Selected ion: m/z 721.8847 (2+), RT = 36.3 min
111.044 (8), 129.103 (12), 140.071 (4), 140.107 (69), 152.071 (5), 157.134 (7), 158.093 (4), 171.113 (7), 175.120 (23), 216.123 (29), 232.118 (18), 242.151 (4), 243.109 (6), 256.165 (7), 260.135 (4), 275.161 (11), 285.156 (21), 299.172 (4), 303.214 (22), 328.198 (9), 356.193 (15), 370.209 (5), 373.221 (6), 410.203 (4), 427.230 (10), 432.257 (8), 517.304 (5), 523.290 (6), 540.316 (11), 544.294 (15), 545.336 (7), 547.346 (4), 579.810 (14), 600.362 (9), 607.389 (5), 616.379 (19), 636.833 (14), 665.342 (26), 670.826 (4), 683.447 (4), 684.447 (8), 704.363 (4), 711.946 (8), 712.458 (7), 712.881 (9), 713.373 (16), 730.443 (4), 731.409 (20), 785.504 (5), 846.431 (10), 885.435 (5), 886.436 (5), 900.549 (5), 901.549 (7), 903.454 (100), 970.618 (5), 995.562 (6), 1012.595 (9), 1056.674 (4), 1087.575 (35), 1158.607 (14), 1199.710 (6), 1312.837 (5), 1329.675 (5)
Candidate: IGNAK(+56.03)GDDALEKR (90%)
Theoretical neutral mass: 1441.7525 Da | Error: +1.6 ppm | Explained intensity: 62% | Bonds covered: 12 of 12 | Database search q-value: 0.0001 | Protein match: Phosphoserine aminotransferase (PSAT1, Q9Y617) | Protein positions: 307-319 | Order taken from the database: none
Identified fragments:
- 175.120: y1
- 303.214: y2
- 432.257: y3
- 545.336: y4
- 616.379: y5
- 731.409: y6
- 846.431: y7
- 903.454: y8
- 1087.575: y9
- 544.294: y9++
- 1158.607: y10
- 579.810: y10++
- 636.833: y11++
- 1329.675: y12
- 665.342: y12++
- 171.113: b2
- 285.156: b3
- 356.193: b4
- 540.316: b5
- 299.172: b6++
- 158.093: y1-NH3
- 885.435: y8-H2O
- 886.436: y8-NH3
- 523.290: b5-NH3
- 328.198: a4
- 712.881: precursor-H2O++
- 713.373: precursor-NH3++
- 242.151: internal K(+56.03)G
- 243.109: internal GNA
- 256.165: internal AK(+56.03)
- 370.209: internal NAK(+56.03)
- 427.230: internal GNAK(+56.03)

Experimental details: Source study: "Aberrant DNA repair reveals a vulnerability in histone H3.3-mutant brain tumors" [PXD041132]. Organism: Homo sapiens. Sample conditions: strain: U2OS; material: cells (histone gel bands from total extract). The proteins underwent trypsin digestion. Instrument = Q Exactive HF; fragmentation = HCD.